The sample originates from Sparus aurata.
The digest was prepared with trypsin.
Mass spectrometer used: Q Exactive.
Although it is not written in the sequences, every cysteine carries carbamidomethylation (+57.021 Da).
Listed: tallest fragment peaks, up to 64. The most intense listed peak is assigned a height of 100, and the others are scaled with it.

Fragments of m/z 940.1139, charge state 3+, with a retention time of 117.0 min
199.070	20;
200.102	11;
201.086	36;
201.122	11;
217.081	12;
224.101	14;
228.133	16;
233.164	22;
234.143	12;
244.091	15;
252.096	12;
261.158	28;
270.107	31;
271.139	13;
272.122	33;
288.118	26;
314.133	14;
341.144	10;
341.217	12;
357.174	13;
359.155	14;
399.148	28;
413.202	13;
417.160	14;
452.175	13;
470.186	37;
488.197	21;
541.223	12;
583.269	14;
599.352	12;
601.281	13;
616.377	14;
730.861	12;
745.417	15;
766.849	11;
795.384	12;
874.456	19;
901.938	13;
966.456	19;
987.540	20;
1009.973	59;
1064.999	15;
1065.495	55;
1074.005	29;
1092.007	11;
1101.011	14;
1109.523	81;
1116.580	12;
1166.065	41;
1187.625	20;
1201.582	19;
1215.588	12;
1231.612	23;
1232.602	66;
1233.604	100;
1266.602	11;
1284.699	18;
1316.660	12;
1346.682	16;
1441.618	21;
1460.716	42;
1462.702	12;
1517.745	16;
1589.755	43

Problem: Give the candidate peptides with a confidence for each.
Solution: ESAEALAQSENVEGSEAELEEALREK
Confidence: 0.99

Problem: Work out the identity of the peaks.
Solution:
- 616.377: y5
- 745.417: y6
- 874.456: y7
- 987.540: y8
- 1116.580: y9
- 1187.625: y10
- 1316.660: y11
- 1460.716: y13
- 730.861: y13^2
- 1589.755: y14
- 795.384: y14^2
- 901.938: y16^2
- 966.456: y17^2
- 1009.973: y18^2
- 1074.005: y19^2
- 1109.523: y20^2
- 1166.065: y21^2
- 1201.582: y22^2
- 217.081: b2
- 288.118: b3
- 417.160: b4
- 488.197: b5
- 601.281: b6
- 599.352: y5-NH3
- 1064.999: y19-H2O^2
- 1065.495: y19-NH3^2
- 1101.011: y20-NH3^2
- 199.070: b2-H2O
- 270.107: b3-H2O
- 399.148: b4-H2O
- 470.186: b5-H2O
- 583.269: b6-H2O
- 200.102: int(AQ)
- 201.086: int(AE)
- 244.091: int(EN)
- 272.122: int(AEA)
- 359.155: int(SAEA)

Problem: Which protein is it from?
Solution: A-kinase anchoring protein 9 (AKAP9, A0A671VW75), residues 1493 to 1518.